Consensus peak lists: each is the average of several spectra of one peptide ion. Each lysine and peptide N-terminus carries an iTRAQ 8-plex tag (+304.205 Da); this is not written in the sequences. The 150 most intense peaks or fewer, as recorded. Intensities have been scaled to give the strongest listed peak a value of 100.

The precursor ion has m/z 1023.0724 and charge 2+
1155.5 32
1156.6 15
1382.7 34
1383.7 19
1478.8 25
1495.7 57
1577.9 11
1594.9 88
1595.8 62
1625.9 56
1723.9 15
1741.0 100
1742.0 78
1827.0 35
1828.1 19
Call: DFGEETTALNIVK, confident
Chemical formula: C77[13C]14H149N21[15N]2O29
Monoisotopic mass: 2044.1302 Da
Backbone bonds with an ion: 6 of 12
Species: Arabidopsis thaliana
Order not shown by the fragments: G3-A8, L9-N10
Matched peaks:
1155.5 → b8
1156.6 → b8 iso1
1382.7 → b10
1383.7 → b10 iso1
1478.8 → y11
1495.7 → b11
1577.9 → b12-NH3
1594.9 → b12
1595.8 → b12 iso1
1625.9 → y12

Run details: The sample was sourced from Arabidopsis thaliana. Fragmentation technique: CID. Low-resolution MS/MS; allow 0.5 m/z on fragment masses.